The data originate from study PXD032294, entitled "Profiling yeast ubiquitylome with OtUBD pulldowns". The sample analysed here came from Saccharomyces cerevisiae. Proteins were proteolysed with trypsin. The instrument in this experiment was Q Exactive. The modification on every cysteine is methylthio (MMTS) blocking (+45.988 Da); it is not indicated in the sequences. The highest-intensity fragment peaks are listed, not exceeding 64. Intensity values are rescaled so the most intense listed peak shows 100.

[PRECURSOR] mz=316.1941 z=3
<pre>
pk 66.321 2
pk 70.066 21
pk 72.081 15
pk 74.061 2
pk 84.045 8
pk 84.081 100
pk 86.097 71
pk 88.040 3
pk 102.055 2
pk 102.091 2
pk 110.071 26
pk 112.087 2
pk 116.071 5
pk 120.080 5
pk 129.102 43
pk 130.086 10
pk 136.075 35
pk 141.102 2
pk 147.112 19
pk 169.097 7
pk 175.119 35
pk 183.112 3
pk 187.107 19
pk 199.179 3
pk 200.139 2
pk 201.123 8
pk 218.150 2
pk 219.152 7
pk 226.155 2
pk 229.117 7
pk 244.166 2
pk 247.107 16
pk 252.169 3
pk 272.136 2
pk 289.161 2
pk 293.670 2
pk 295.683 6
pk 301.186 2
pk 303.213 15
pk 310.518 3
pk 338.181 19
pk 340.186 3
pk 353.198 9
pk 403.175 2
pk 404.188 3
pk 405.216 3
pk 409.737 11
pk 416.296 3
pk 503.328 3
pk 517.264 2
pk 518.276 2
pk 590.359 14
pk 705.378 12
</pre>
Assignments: 84.081 K-NH3 immonium, 86.097 L/I immonium, 88.040 D immonium, 112.087 R-NH3 immonium, 175.119 y1, 200.139 y3-NH3^2, 252.169 y4^2, 295.683 y5^2, 303.213 y2, 310.518 parent-NH3^3, 340.186 b3-NH3, 353.198 y6^2, 409.737 y7^2, 416.296 y3, 503.328 y4, 590.359 y5
Putative IDs: {"KLDSSIKR": 0.99}
Molecular formula: C40H75N13O13; Monoisotopic mass: 945.5607 Da; Precursor error: -0.3 ppm; Share of listed intensity explained: 47%; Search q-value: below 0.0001; Source protein: Nonsense-mediated mRNA decay protein 2 (NMD2, P38798); Location: 29-36; Protein's organism: Saccharomyces cerevisiae; Precursor neutral mass: 945.560 Da; Order not shown by the fragments: none